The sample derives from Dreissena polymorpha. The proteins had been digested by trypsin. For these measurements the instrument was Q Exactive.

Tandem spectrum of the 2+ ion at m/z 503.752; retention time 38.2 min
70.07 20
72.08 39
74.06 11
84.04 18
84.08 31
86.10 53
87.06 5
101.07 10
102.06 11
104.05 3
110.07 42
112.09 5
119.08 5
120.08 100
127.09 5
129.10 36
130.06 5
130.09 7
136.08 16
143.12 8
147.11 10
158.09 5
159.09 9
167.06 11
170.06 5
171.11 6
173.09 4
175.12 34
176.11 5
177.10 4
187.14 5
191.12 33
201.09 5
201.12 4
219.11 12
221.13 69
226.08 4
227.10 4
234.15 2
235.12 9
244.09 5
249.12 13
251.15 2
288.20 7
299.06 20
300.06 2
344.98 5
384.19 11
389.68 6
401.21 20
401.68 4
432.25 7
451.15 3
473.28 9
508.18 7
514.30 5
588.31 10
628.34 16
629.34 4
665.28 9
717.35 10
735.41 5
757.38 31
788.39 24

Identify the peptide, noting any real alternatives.
AFAEDLNAR (highly likely, 90%)

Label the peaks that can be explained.
imm(F) at 120.08, imm(L/I) at 86.10, y(1) at 175.12, a(2) at 191.12, y(7) at 788.39, imm(E-H2O) at 84.04, b(2) at 219.11, imm(E) at 102.06, y(5) at 588.31, y(6) at 717.35, y(4) at 473.28, imm(N) at 87.06, imm(R-NH3) at 112.09, y(1)-NH3 at 158.09